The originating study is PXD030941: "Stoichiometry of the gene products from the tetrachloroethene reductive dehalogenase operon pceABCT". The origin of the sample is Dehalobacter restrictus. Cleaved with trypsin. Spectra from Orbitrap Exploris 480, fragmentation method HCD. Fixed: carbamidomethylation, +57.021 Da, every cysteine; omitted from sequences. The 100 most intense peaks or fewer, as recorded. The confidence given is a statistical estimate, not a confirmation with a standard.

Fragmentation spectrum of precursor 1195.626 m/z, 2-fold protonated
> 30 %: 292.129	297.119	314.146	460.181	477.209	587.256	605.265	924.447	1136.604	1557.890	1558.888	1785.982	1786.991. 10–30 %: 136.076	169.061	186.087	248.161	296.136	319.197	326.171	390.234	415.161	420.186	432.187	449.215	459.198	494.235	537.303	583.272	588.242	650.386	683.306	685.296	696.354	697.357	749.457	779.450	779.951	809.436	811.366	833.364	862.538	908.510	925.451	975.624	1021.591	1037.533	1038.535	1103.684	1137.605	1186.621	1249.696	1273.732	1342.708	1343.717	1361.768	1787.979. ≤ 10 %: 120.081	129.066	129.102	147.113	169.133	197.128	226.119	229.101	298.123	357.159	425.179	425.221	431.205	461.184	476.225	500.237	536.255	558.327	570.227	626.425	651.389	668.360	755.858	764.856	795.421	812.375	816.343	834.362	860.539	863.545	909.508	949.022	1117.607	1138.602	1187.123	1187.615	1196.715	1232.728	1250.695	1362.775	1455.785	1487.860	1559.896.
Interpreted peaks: [(147.113, "y1 +K"), (248.161, "y2 +T"), (319.197, "y3 +A"), (390.234, "y4 +A"), (537.303, "y5 +F"), (650.386, "y6 +I"), (749.457, "y7 +V"), (862.538, "y8 +I"), (975.624, "y9 +I"), (1103.684, "y10 +Q"), (1232.728, "y11 +E"), (1361.768, "y12 +E"), (1557.890, "y14 +PV"), (779.450, "y14^2"), (1785.982, "y16 +PM"), (186.087, "b2 +QG"), (314.146, "b3 +Q"), (477.209, "b4 +Y"), (605.265, "b5 +Q"), (833.364, "b7 +PM"), (129.102, "y1-H2O"), (169.061, "b2-NH3"), (296.136, "b3-H2O"), (297.119, "b3-NH3"), (459.198, "b4-H2O"), (460.181, "b4-NH3"), (587.256, "b5-H2O"), (588.242, "b5-NH3"), (685.296, "b6-NH3"), (449.215, "a4"), (1186.621, "precursor-H2O^2"), (169.133, "PV-CO internal"), (197.128, "PV internal"), (226.119, "QP internal"), (229.101, "PM internal"), (292.129, "QY internal"), (326.171, "PVE internal"), (357.159, "QPM internal"), (420.186, "QYQ internal"), (425.221, "PMPV internal"), (500.237, "EEQI internal"), (583.272, "PVEEQ internal"), (683.306, "PMPVEE internal"), (696.354, "PVEEQI internal"), (120.081, "immonium F"), (136.076, "immonium Y"), (298.123, "b3-NH3 iso1"), (461.184, "b4-NH3 iso1"), (651.389, "y6 iso1"), (697.357, "PVEEQI internal iso1"), (779.951, "y14^2 iso1"), (834.362, "b7 iso1"), (863.545, "y8 iso1"), (1187.123, "precursor-H2O^2 iso1"), (1187.615, "precursor-H2O^2 iso2"), (1362.775, "y12 iso1"), (1558.888, "y14 iso1"), (1559.896, "y14 iso2"), (1786.991, "y16 iso1")]
Interpretation: QGQYQPMPVEEQIIVIFAATK (secure, 99%)
PTMs: none
Molecular formula: C109H172N26O32S
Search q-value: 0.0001
Protein: ATP synthase subunit alpha (atpA, A0A857DK31)
Location: 422-442
Organism: Dehalobacter restrictus
Neutral mass: 2389.237 Da
Residues whose order the peaks leave open: Q1-G2, P6-M7, P8-V9